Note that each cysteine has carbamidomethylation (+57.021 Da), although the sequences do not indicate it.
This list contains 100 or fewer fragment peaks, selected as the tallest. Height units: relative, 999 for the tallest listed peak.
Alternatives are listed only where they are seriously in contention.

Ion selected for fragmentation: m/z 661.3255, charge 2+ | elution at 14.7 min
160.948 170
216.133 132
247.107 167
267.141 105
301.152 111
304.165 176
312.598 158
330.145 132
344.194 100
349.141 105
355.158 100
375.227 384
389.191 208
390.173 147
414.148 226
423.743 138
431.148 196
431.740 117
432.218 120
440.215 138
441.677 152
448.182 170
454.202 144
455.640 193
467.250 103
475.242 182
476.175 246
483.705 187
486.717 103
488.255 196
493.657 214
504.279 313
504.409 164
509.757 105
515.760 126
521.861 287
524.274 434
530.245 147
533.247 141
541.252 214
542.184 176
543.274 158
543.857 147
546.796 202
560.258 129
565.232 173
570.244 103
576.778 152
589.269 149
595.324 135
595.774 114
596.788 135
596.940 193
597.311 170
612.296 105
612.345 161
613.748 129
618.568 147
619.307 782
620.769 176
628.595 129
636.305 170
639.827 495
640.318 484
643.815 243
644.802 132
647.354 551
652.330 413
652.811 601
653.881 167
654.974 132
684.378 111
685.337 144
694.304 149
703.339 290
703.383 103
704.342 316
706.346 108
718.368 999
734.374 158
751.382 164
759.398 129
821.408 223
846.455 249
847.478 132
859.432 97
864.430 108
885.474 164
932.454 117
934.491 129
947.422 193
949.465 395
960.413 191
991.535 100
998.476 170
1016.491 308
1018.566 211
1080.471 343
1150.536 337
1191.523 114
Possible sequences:
- [Gln->pyro-Glu]-QYNSKVDEISR [99%]
Modified residues: cyclisation to pyroglutamate on the N-terminus
Elemental formula: C56H88N16O21
Precursor mass error: +4.1 ppm
Explained intensity: 27%
Bond coverage: 7 of 10
Taxon: Ovis aries
Observed mass: 1320.636 Da
Fragment annotation: 504.279 y4+; 619.307 y5+; 718.368 y6+; 846.455 y7+; 423.743 y7++; 467.250 y8++; 524.274 y9++; 476.175 b4+; 703.339 b6+; 947.422 b8+; 301.152 y5-H2O++; 515.760 y9-NH3++; 685.337 b6-H2O+; 247.107 a2+; 448.182 a4+; 652.330 precursor-H2O++; 652.811 precursor-NH3++

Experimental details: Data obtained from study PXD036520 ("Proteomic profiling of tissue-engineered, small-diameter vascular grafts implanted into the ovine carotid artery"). The sample was obtained from Ovis aries. The peptides result from digestion with trypsin. Mass spectrometer: timsTOF Pro.